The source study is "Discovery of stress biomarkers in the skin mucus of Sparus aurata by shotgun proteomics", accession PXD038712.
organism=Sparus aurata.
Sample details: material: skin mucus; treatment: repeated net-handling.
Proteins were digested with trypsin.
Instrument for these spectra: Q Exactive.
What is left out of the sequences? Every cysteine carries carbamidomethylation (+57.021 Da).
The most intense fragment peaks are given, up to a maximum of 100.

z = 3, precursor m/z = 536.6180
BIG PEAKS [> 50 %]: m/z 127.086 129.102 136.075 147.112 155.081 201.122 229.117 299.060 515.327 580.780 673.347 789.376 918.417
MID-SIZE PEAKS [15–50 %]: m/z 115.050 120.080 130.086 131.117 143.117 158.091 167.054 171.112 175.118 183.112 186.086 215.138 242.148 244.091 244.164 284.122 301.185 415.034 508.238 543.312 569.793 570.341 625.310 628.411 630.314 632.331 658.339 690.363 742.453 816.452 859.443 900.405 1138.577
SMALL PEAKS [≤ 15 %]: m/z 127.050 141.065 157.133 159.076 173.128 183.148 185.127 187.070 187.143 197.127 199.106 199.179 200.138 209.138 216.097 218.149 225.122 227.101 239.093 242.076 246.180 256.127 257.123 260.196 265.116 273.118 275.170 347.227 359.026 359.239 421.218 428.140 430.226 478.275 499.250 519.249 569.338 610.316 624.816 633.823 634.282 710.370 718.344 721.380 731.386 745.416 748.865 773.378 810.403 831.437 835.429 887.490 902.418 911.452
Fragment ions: [(147.112, "y1+ +K"), (246.180, "y2+ +V"), (347.227, "y3+ +T"), (673.347, "y6+ +PND"), (810.403, "y7+ +H"), (911.452, "y8+ +T"), (1138.577, "y11+ +GGL"), (569.793, "y11++"), (633.823, "y12++ +Q"), (690.363, "y13++ +L"), (229.117, "b2+ +VE"), (129.102, "y1-H2O+"), (130.086, "y1-NH3+"), (624.816, "y12-H2O++"), (625.310, "y12-NH3++"), (201.122, "a2+")]
Interpretation: VELQGGLTHPNDTVK
Confidence in the match: 99%
Elemental formula: C69H114N20O24
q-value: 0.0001
From protein: 26S proteasome non-ATPase regulatory subunit 5 (PSMD5, A0A671W8D0)
Looks chimeric with: GPEMDIEGPK (2+), giving b2+ 155.081, y2+ 244.164, b3+ 284.122, y3+ 301.185, y4+ 430.226, y5+ 543.312, y6+ 658.339, y7+ 789.376, y8+ 918.417